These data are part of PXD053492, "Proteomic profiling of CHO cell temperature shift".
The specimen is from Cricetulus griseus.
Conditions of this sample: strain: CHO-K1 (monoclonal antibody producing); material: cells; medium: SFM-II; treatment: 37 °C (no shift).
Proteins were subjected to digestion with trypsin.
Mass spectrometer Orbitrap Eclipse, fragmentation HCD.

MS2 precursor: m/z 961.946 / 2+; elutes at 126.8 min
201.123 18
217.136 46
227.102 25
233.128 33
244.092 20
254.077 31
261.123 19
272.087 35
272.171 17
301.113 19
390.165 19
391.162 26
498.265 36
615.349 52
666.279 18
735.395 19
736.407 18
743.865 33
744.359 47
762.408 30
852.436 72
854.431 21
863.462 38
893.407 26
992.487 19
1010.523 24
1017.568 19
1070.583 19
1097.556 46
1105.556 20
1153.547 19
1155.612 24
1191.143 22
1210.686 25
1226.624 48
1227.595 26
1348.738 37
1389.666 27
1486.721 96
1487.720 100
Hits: {"DSSFPYESFTFPELTR": "near certain"}
Modified residues: none
Formula: C89H123N19O29
Calculated monoisotopic mass: 1921.8734 Da
Bonds covered: 8 of 15
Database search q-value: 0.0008
Cleavage: one end was not made by the enzyme
Peak annotations:
201.123 18 none
217.136 46 none
227.102 25 none
233.128 33 none
244.092 20 none
254.077 31 none
261.123 19 none
272.087 35 b3-H2O+
272.171 17 none
301.113 19 none
390.165 19 internal PYE
391.162 26 none
498.265 36 none
615.349 52 y5+
666.279 18 none
735.395 19 none
736.407 18 none
743.865 33 y12++
744.359 47 none
762.408 30 y6+
852.436 72 none
854.431 21 none
863.462 38 y7+
893.407 26 none
992.487 19 none
1010.523 24 y8+
1017.568 19 none
1070.583 19 none
1097.556 46 y9+
1105.556 20 none
1153.547 19 none
1155.612 24 none
1191.143 22 none
1210.686 25 none
1226.624 48 y10+
1227.595 26 none
1348.738 37 none
1389.666 27 y11+
1486.721 96 y12+
1487.720 100 y12+ M+1